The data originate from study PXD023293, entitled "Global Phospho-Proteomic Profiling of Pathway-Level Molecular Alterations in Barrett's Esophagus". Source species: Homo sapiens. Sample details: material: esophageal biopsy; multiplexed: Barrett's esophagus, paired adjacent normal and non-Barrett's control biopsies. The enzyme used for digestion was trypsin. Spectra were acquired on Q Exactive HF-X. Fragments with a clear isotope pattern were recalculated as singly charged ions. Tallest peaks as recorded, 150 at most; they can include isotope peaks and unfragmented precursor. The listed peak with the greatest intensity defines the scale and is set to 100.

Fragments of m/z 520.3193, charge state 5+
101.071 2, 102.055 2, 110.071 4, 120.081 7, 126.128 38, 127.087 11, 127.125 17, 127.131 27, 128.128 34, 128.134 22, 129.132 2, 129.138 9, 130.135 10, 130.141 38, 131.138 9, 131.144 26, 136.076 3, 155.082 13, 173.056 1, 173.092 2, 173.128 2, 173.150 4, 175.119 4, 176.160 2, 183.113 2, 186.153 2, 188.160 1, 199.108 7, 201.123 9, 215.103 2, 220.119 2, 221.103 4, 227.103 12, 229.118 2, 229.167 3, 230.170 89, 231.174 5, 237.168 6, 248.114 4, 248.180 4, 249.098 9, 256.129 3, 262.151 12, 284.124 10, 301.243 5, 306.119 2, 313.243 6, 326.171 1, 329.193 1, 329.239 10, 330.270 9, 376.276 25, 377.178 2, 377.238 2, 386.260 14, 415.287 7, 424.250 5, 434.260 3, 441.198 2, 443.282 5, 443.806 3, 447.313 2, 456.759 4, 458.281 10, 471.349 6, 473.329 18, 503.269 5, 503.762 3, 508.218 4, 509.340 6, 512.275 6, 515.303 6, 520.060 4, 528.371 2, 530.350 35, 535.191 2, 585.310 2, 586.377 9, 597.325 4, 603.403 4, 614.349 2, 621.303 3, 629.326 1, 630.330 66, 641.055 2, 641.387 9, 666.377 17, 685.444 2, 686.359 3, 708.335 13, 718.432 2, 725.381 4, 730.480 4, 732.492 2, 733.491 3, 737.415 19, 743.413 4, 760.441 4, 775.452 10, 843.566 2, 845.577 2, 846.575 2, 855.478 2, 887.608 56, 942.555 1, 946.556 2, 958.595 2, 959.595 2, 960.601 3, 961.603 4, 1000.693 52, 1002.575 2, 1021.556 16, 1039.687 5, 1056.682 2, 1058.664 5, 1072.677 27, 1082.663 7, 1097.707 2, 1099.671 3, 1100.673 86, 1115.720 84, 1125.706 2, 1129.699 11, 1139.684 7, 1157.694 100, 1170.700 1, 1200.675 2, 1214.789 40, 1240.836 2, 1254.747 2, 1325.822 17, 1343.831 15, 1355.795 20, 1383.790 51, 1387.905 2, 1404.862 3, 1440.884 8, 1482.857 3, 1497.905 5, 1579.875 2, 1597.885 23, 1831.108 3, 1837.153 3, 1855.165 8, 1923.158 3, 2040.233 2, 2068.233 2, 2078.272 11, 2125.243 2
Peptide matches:
* [TMT6plex]-VEGDLK[TMT6plex]GPEVDIK[TMT6plex]GPK[TMT6plex] 50%
* [TMT6plex]-VEGDLK[TMT6plex]GPEVDLK[TMT6plex]GPK[TMT6plex] 50%
I/L variants: identical fragment masses.
Neutral mass: 2596.560 Da
Fragment assignments (top candidate): 1157.694 [b7] | 230.170 [whole tag] | 1100.673 [b6] | 1115.720 [y6] | 630.330 [b4] | 887.608 [y4] | 1000.693 [y5] | 1383.790 [b9] | 1214.789 [y7] | 126.128 [tag reporter] | 130.141 [tag reporter] | 530.350 [y3] | 128.128 [tag reporter] | 127.131 [tag reporter] | 1072.677 [a6] | 131.144 [tag reporter] | 376.276 [y1] | 1597.885 [b11] | 128.134 [tag reporter] | 1355.795 [a9] | 473.329 [y2] | 1325.822 [y8-H2O] | 127.125 [tag reporter] | 1343.831 [y8] | 155.082 [int GP] | 227.103 [int PE] | 127.087 [int GP-CO] | 1129.699 [a7] | 329.239 [b1] | 284.124 [int GPE] | 458.281 [b2] | 130.135 [tag reporter] | 129.138 [tag reporter] | 131.138 [tag reporter] | 586.377 [int DLK[TMT6plex]] | 641.387 [int K[TMT6plex]GPE] | 201.123 [int DL-CO] | 1440.884 [y9] | 1855.165 [y11] | 1082.663 [b6-H2O] | 1139.684 [b7-H2O] | 415.287 [int K[TMT6plex]G] | 199.108 [int PE-CO] | 237.168 [y2²⁺] | 515.303 [b3] | 471.349 [int LK[TMT6plex]] | 231.174 [whole tag+i] | 1497.905 [y10] | 301.243 [a1] | 743.413 [b5] | 1837.153 [y11-H2O] | 1482.857 [b10] | 441.198 [int PEVD] | 528.371 [int LK[TMT6plex]G] | 102.055 [imm(E)] | 2068.233 [b13] | 1579.875 [b11-H2O] | 2125.243 [b14] | 685.444 [int VDIK[TMT6plex]] | 2040.233 [a13] | 1254.747 [b8] | 129.132 [tag reporter] | 1097.707 [y6-H2O] | 229.118 [int DL] | 215.103 [int VD] | 326.171 [int PEV] | 173.056 [int GD]